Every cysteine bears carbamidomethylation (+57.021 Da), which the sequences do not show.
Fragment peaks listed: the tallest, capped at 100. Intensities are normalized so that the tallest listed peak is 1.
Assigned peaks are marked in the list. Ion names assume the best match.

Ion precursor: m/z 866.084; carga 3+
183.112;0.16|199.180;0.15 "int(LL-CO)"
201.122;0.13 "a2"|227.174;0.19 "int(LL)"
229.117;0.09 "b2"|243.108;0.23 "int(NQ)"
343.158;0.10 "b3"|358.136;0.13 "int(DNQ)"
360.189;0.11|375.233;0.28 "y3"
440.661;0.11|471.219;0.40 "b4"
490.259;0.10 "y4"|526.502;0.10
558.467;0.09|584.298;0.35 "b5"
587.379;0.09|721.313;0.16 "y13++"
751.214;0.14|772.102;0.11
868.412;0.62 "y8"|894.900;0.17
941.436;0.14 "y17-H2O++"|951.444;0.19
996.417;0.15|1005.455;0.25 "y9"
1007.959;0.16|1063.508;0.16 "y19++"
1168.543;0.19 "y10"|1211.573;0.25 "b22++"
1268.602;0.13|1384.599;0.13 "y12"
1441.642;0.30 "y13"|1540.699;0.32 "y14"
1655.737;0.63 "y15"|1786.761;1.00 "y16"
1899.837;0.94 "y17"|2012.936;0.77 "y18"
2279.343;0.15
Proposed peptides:
1) IDNQLLLMDVGSEYHGYSADVTR 99%
Modified residues: none | Formula: C112H174N30O39S | Matched intensity: 81% | Cleavages seen: 16 of 22 | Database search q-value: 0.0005 | Order not fixed by the main ion series: I1-D2, S12-E13, G16-A19, V21-T22

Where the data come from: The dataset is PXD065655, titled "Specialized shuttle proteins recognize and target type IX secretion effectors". Taxonomy: Flavobacterium johnsoniae. Enzymatic digestion was performed using trypsin. The mass spectrometer used for acquisition was Q Exactive Plus. These are deconvoluted peaks, so an ion of higher charge, the precursor included, can appear at its 1+ m/z.